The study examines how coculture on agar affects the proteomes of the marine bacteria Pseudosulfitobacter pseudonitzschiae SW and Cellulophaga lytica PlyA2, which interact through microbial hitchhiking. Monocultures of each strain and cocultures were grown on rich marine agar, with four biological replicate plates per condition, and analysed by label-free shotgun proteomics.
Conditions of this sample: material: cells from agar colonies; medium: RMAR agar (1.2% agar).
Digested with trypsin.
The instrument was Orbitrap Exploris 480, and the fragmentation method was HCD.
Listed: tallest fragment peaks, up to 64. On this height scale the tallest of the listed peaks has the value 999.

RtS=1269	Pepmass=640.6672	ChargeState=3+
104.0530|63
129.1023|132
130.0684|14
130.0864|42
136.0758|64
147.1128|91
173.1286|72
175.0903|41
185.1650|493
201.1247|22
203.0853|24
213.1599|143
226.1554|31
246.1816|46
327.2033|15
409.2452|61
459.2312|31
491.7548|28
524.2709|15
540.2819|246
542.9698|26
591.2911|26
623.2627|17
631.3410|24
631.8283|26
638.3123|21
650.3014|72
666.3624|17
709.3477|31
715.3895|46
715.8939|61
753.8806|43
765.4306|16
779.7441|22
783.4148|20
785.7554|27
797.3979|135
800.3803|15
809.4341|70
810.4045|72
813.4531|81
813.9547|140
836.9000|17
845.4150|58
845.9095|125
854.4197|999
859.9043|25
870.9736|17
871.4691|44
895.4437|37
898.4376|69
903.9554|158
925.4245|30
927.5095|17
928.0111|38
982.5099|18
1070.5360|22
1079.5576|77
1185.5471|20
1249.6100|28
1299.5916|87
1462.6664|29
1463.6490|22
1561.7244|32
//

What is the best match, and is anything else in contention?
LVNSTRPNLDTANDYVK - 0.99

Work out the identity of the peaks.
y1 +K (147.1128); y2 +V (246.1816); y3 +Y (409.2452); y4 +D (524.2709); y5 +N (638.3123); y6 +A (709.3477); y7 +T (810.4045); y8 +D (925.4245); y11 +PNL (1249.6100); y13^2+ +TR (753.8806); y14^2+ +S (797.3979); y15^2+ +N (854.4197); y16^2+ +V (903.9554); b2 +LV (213.1599); b3 +N (327.2033); y1-H2O (129.1023); y1-NH3 (130.0864); y15-H2O^2+ (845.4150); y15-NH3^2+ (845.9095); y16-NH3^2+ (895.4437); a2 (185.1650); internal NSTR (459.2312); Imm-Y (136.0758)